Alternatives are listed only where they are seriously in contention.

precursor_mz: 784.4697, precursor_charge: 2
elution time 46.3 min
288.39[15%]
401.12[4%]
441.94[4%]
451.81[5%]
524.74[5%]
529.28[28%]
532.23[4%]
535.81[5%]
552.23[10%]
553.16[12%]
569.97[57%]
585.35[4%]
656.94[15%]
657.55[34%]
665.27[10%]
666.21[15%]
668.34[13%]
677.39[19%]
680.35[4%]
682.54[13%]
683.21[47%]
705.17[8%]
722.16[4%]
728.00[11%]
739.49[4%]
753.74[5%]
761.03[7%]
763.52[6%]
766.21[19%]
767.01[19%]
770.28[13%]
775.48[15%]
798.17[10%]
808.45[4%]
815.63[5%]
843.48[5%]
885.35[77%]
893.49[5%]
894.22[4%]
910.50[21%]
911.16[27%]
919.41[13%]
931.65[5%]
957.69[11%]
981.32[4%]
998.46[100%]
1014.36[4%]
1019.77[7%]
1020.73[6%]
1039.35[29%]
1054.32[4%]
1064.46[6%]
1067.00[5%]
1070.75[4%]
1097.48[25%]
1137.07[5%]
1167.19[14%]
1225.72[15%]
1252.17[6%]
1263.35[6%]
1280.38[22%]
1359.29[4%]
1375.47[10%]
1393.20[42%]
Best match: LTQQVIDLQQLLR
How sure: very strong
Close rivals: -
Formula: C69H122N20O21; Precursor error: +9.9 ppm; Matched intensity: 66%; Backbone bonds with an ion: 11 of 12; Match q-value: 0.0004
Matched peaks: 401.12 is y3, 529.28 is y4, 657.55 is y5, 770.28 is y6, 885.35 is y7, 998.46 is y8, 1097.48 is y9, 1225.72 is y10, 677.39 is y11²⁺, 728.00 is y12²⁺, 569.97 is b5, 683.21 is b6, 798.17 is b7, 911.16 is b8, 1039.35 is b9, 1280.38 is b11, 981.32 is y8-NH3, 668.34 is y11-H2O²⁺, 552.23 is b5-H2O, 553.16 is b5-NH3, 665.27 is b6-H2O, 666.21 is b6-NH3, 893.49 is b8-H2O, 894.22 is b8-NH3, 1375.47 is b12-H2O, 775.48 is p-H2O²⁺

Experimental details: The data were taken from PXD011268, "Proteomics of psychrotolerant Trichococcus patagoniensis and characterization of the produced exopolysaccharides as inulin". Origin (species): Trichococcus patagoniensis. Experimental condition: strain: DSM 18806T; material: cells; treatment: growth at 0 °C; extract: French press lysate, in-gel tryptic digest; fraction: gel slice b. Digested with trypsin. Instrument: LTQ Orbitrap (fragmentation by CID). The fragment scans are low resolution (about ±0.5 m/z).